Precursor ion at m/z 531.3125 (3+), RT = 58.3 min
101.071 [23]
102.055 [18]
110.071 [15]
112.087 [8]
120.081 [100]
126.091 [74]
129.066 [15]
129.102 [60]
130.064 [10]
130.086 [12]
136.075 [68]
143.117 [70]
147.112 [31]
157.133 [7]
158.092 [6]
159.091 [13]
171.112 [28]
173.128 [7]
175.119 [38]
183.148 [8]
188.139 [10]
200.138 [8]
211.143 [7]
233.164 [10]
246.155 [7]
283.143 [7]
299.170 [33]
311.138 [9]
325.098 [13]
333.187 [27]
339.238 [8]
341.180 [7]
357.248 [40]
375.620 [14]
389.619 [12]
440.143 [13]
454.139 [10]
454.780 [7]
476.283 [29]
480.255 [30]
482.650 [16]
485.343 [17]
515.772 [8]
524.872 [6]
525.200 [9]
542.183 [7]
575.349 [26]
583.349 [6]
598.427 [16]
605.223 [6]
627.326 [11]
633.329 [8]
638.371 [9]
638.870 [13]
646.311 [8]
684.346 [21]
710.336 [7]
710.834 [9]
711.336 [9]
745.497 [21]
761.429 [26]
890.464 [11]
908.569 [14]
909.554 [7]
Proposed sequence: [Acetyl]-GAKQSGLYFIKPLK
Confidence in the match: 0.95
Modifications: acetylation on the N-terminus; Elemental formula: C76H122N18O19; Bond coverage: 8 of 13; Protein match: Fibrinogen gamma chain (FGG, P02679); Protein positions: 186-199; Organism: Homo sapiens
Explained peaks: 101.071 Q immonium, 120.081 F immonium, 129.102 y1-H2O, 130.086 y1-NH3, 136.075 Y immonium, 147.112 y1, 299.170 b3, 339.238 y3-H2O, 357.248 y3, 454.780 y7++, 485.343 y4, 583.349 y10++, 598.427 y5, 638.371 y11-H2O++, 638.870 y11-NH3++, 745.497 y6

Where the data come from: The sample derives from Homo sapiens. Recorded for this sample: material: ejaculated spermatozoa. enzyme=trypsin. These are HCD spectra.